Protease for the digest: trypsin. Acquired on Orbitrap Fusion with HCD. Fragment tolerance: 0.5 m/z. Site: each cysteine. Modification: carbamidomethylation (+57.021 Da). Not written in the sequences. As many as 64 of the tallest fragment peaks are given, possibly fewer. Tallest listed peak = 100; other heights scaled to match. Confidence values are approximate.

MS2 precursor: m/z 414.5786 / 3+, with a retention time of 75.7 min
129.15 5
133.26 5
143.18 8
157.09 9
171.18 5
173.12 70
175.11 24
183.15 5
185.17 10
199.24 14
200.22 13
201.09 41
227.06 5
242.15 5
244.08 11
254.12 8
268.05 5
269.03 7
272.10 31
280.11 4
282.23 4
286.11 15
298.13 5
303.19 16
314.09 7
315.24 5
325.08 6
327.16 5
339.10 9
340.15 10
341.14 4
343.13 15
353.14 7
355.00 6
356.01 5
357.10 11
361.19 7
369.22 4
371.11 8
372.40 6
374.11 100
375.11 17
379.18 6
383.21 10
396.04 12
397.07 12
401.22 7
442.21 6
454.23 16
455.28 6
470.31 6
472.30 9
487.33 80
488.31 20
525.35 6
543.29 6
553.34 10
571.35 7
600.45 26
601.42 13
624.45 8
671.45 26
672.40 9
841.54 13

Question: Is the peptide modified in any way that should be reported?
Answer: None.

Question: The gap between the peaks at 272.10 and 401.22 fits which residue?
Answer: Observed difference: 129.12. Matching residue: glutamate (E). Residue mass: 129.04.

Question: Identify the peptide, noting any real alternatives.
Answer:
#1 SLAEAVALIAQR - 0.99

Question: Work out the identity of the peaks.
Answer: {"y1+": 175.11, "y2+": 303.19, "y3+": 374.11, "y4+": 487.33, "y5+": 600.45, "y6+": 671.45, "y8+": 841.54, "b2+": 201.09, "b3+": 272.10, "b4+": 401.22, "b5+": 472.30, "b6+": 571.35, "y1-H2O+": 157.09, "b2-H2O+": 183.15, "b3-H2O+": 254.12, "b4-H2O+": 383.21, "b5-H2O+": 454.23, "b6-H2O+": 553.34, "b8-H2O++": 369.22, "b11-H2O++": 525.35, "a2+": 173.12, "a3+ or y4++": 244.08, "b6++ or y2-NH3+": 286.11, "y3+ iso1": 375.11, "b5-H2O+ iso1": 455.28, "y4+ iso1": 488.31, "y5+ iso1": 601.42, "y6+ iso1": 672.40}

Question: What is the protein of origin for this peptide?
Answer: Efflux transporter periplasmic adaptor subunit (BK022_05505, A0A1S1P8C5), residues 117 to 128 (other genes whose proteins hold it: 2).

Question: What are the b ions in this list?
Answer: b2, b3, b4, b5 and b6.

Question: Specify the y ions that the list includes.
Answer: y1, y2, y3, y4, y5, y6 and y8.

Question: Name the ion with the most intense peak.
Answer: Ion y3+ is the peak at m/z 374.11: the last 3 residues (AQR), charge 1+.